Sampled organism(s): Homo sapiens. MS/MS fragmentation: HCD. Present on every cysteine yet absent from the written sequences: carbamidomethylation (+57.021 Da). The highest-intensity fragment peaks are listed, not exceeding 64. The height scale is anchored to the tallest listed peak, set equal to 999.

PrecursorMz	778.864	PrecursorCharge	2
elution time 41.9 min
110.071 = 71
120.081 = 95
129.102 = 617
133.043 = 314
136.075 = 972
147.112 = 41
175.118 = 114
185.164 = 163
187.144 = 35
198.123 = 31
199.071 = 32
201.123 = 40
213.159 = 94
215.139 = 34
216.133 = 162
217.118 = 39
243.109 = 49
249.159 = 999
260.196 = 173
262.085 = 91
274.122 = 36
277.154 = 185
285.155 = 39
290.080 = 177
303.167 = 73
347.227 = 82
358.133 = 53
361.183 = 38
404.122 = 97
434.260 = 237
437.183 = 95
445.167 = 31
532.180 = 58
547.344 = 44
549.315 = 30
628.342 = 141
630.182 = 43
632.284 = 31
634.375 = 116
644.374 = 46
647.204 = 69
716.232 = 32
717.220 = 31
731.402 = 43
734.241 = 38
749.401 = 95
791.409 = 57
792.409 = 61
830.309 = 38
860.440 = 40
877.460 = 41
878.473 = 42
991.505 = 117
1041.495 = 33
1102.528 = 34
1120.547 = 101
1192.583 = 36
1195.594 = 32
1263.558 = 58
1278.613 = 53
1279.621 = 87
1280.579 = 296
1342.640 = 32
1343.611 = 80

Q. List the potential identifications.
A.
  YICENQDSISSKL	secure, 99%

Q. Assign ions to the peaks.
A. 260.196 (y2); 347.227 (y3); 434.260 (y4); 547.344 (y5); 634.375 (y6); 749.401 (y7); 877.460 (y8); 991.505 (y9); 1120.547 (y10); 1280.579 (y11); 277.154 (b2); 437.183 (b3); 860.440 (y8-NH3); 1102.528 (y10-H2O); 1263.558 (y11-NH3); 632.284 (y11-NH3(2+)); 249.159 (a2); 198.123 (internal SK-H2O); 201.123 (internal SI); 216.133 (internal SK); 243.109 (internal NQ); 262.085 (internal CE-CO); 274.122 (internal IC); 285.155 (internal SSK-H2O); 290.080 (internal CE); 303.167 (internal SSK); 358.133 (internal NQD); 404.122 (internal CEN); 445.167 (internal NQDS); 532.180 (internal CENQ); 133.043 (Imm-C(cam)); 136.075 (Imm-Y)

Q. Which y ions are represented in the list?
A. y2, y3, y4, y5, y6, y7, y8, y9, y10 and y11.

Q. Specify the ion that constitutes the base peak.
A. The ion a2 gives the peak at m/z 249.159; it corresponds to the first 2 residues (YI), charge 1+, minus CO.